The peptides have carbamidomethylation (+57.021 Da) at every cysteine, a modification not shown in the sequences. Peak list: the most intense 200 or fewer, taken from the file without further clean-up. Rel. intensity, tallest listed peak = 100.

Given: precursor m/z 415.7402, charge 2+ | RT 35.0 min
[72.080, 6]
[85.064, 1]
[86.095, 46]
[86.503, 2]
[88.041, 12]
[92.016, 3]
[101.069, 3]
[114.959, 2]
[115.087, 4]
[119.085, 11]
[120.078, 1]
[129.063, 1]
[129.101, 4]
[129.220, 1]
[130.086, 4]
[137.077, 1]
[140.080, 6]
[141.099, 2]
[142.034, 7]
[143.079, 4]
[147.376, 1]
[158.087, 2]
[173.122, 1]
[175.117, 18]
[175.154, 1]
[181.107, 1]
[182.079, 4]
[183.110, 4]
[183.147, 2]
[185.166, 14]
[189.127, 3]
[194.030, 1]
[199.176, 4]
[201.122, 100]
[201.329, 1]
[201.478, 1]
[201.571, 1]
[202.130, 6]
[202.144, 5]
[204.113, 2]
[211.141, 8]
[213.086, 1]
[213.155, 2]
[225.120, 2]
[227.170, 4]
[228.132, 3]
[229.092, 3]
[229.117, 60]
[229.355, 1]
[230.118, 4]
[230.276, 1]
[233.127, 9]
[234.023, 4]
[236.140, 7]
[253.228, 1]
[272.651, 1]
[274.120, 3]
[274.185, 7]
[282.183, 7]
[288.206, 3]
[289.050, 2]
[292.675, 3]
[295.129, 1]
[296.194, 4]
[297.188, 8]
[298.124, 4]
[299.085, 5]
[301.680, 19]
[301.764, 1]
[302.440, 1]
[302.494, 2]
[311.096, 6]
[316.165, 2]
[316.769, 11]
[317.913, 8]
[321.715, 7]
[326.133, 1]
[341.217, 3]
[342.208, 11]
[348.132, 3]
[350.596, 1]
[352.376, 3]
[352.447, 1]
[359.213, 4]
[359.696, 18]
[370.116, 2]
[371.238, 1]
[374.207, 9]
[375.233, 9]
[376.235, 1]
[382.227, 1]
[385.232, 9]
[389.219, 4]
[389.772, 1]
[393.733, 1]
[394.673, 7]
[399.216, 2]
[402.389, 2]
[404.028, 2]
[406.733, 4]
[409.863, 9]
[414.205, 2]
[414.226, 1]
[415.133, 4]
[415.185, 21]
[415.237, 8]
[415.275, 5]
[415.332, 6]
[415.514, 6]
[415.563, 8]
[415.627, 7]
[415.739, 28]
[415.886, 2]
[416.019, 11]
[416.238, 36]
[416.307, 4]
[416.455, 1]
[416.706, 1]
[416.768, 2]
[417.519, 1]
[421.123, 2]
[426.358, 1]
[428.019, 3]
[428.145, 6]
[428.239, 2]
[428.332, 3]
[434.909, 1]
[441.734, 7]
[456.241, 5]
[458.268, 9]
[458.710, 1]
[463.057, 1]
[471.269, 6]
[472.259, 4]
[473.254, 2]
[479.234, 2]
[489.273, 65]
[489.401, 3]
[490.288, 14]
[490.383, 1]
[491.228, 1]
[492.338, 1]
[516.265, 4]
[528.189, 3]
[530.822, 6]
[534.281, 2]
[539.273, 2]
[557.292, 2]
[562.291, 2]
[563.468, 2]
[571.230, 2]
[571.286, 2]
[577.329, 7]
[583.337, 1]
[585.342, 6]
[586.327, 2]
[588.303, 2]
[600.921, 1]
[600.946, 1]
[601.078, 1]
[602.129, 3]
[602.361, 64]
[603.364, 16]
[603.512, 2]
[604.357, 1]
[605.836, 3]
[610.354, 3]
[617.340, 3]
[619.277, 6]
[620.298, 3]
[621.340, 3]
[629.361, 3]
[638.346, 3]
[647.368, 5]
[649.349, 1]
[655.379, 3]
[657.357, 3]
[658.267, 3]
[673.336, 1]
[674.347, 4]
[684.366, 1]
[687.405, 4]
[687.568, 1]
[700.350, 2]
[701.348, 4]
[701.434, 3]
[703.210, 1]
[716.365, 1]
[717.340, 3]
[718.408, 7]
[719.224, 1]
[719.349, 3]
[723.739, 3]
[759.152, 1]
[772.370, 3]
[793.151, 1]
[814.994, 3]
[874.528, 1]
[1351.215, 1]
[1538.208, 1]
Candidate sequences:
1. DLINTVR (probable)
Molecular formula: C35H63N11O12
Precursor mass error: +0.1 ppm
Matched intensity: 45%
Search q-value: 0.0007
Protein match: diaminopimelate decarboxylase (L484_008751, W9RRC0)
Residues: 320-326
Precursor neutral mass: 829.466 Da
Order not fixed by the main ion series: D1-L2
Interpreted peaks: 72.080 -> V immonium | 86.095 -> L/I immonium | 88.041 -> a(1) | 175.117 -> y(1) | 201.122 -> a(2) | 228.132 -> int(IN) | 229.117 -> b(2) | 230.118 -> b(2) M+1 | 236.140 -> y(4)-H2O 2+ | 274.185 -> y(2) | 292.675 -> y(5)-H2O 2+ | 301.680 -> y(5) 2+ | 341.217 -> int(LIN) | 342.208 -> b(3) | 375.233 -> y(3) | 376.235 -> y(3) M+1 | 406.733 -> prec-H2O 2+ | 415.739 -> prec 2+ | 456.241 -> b(4) | 471.269 -> y(4)-H2O | 472.259 -> y(4)-NH3 | 489.273 -> y(4) | 539.273 -> b(5)-H2O | 557.292 -> b(5) | 585.342 -> y(5)-NH3 | 602.361 -> y(5) | 603.364 -> y(5) M+1 | 638.346 -> b(6)-H2O

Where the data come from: The origin of the sample is Morus alba. The sample: material: suspension culture cells; extract: total protein, phenol extraction, tryptic digest; treatment: control (unelicited); time: 24 h. The protein sample was treated with trypsin for digestion. Precursors were fragmented using CID; instrument: 6550 iFunnel Q-TOF LC/MS.